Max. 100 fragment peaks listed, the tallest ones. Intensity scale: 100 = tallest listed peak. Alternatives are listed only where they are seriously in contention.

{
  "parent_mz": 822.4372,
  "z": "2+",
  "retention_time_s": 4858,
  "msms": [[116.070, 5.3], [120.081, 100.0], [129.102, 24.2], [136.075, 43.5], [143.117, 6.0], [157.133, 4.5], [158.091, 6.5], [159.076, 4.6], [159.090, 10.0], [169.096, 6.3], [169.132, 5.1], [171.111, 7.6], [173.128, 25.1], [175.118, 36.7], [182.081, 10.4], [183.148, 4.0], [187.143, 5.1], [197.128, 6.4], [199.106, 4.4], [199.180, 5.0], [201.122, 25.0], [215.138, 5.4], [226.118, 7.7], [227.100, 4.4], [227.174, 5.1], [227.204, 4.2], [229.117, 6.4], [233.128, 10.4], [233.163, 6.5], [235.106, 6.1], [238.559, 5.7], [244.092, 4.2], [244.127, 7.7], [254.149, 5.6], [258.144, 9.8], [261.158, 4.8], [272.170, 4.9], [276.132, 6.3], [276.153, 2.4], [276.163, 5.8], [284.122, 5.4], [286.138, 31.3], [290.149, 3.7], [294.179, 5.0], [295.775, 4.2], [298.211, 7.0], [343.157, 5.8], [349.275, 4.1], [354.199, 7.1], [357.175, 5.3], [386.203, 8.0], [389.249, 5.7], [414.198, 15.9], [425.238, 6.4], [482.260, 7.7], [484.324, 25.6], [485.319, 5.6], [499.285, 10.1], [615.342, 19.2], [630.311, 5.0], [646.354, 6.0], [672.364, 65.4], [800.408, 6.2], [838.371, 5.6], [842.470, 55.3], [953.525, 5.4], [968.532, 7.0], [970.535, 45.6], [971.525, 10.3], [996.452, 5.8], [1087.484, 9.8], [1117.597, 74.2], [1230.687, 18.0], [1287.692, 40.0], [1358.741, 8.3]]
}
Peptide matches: {"DGLAGLFQGLGPELTR": 0.90}
Modifications: none | Calculated mass: 1642.8679 Da | Explained intensity: 61% | Bond coverage: 11 of 15 | Measured neutral mass: 1642.860 Da | Stretches of unproven order: D1-L3, G9-L10, P12-E13
Peak assignments: 120.081 -> imm(F), 143.117 -> internal-GL-CO, 158.091 -> y1-NH3, 171.111 -> internal-GL, 175.118 -> y1, 187.143 -> internal-LT-CO, 197.128 -> internal-LT-H2O, 199.106 -> internal-PE-CO, 215.138 -> internal-LT, 227.100 -> internal-PE, 233.163 -> internal-LF-CO, 258.144 -> a3, 261.158 -> internal-LF, 276.132 -> internal-FQ, 276.163 -> y2, 284.122 -> internal-GPE, 286.138 -> b3, 357.175 -> b4, 386.203 -> a5, 389.249 -> y3, 414.198 -> b5, 615.342 -> y5, 672.364 -> y6, 842.470 -> y8, 970.535 -> y9, 1117.597 -> y10, 1230.687 -> y11, 1287.692 -> y12, 1358.741 -> y13

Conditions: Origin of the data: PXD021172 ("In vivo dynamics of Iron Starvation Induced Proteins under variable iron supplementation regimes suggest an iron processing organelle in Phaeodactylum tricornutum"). Species sampled: Phaeodactylum tricornutum. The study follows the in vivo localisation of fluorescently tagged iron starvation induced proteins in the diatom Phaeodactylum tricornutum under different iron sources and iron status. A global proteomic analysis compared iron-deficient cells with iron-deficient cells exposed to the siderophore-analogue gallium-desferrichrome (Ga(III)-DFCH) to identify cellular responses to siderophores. The sample: material: cells. Protease: trypsin. Tandem mass spectra were obtained on Q Exactive Plus.